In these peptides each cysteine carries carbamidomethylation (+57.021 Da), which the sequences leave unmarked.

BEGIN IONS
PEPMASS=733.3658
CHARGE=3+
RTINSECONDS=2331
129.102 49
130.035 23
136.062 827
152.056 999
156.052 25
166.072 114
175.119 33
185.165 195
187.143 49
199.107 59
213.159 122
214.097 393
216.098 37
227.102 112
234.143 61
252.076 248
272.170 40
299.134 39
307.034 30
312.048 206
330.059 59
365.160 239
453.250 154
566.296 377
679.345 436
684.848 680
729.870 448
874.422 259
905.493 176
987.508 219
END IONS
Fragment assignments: -
Potential peptides: no reliable match

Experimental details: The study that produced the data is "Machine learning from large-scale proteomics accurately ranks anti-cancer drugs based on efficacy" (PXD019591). Taxonomy: Homo sapiens. Sample details: material: cancer cell line. Protease used: trypsin. The mass spectrometer was Q Exactive Plus.